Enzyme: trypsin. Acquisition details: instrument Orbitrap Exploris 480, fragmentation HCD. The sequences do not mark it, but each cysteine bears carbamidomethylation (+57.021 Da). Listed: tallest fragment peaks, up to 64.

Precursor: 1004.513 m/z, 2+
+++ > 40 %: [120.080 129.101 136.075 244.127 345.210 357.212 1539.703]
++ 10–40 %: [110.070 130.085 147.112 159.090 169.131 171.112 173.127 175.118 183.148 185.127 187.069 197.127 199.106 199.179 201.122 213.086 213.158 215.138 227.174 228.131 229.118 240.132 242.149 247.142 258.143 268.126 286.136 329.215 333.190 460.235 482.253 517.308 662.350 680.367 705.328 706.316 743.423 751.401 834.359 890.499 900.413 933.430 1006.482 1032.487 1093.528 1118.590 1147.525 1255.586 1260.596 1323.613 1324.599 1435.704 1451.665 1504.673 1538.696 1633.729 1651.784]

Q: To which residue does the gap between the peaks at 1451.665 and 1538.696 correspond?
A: The two peaks differ by 87.031; this matches serine (S), residue mass 87.032.

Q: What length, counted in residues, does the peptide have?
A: Its length is 19 residues.

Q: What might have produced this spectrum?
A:
  SGVIISQDDGDAVAYALWK 90%

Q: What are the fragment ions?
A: 147.112: y_1; 333.190: y_2; 517.308: y_4; 680.367: y_5; 751.401: y_6; 1323.613: y_12; 1451.665: y_13; 1538.696: y_14; 1651.784: y_15; 244.127: b_3; 357.212: b_4; 129.101: y_1-H2O; 130.085: y_1-NH3; 329.215: a_4; 242.149: internal AVA; 286.136: internal DAV; 136.075: Imm-Y; 159.090: Imm-W; 1539.703: y_14+i

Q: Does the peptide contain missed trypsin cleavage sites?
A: It has none.

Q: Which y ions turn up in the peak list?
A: y1, y2, y4, y5, y6, y12, y13, y14 and y15.

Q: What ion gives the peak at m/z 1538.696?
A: m/z 1538.696 = y_14; the last 14 residues (SQDDGDAVAYALWK), charge 1+.

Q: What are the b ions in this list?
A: b3 and b4.